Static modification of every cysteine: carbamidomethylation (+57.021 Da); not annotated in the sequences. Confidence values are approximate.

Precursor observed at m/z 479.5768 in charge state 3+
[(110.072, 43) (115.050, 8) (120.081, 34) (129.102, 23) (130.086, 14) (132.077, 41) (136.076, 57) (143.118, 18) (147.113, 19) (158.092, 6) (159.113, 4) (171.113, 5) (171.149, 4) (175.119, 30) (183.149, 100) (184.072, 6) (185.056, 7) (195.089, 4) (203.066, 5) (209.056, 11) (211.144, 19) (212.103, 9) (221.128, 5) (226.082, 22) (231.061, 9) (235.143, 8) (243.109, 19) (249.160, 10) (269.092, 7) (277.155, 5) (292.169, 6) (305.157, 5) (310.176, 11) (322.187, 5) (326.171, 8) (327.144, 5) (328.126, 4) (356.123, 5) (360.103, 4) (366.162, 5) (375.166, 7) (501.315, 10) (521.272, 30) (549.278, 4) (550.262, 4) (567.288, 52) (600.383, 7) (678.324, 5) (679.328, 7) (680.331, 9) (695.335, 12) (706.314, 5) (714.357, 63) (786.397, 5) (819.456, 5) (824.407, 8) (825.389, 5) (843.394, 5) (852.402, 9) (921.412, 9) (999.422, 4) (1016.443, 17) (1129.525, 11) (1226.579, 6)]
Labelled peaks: imm. H 110.072; y1-H2O 129.102; y1-NH3 130.086; imm. Y 136.076; y1 147.113; a2 183.149; b2 211.144; y2 310.176; int(PLD) 326.171; int(PNY) 375.166; y4 521.272; int(PLDENH) 706.314; y8-NH3 999.422; y8 1016.443; y9 1129.525; y10 1226.579
Sequence: PLPLDENHPNYK
Confidence in the match: 99%
Elemental formula: C65H97N17O20; Calculated monoisotopic mass: 1435.7096 Da; Explained intensity: 41%; Bond coverage: 6 of 11; Organism: Spodoptera frugiperda; Neutral mass: 1435.709 Da; Stretches of unproven order: P1-L2, D5-H8, P9-N10

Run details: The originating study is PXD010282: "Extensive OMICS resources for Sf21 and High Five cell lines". Organisms in this study: Spodoptera frugiperda and Trichoplusia ni. Experimental condition: strain: Sf21; material: cells; extract: tryptic peptides, high pH reversed-phase prefractionated; method: MaxQuant Andromeda peak list, HCD FTMS. Digestion protease: trypsin. The peak lists were processed by MaxQuant, which moves fragments of known charge to their 1+ m/z.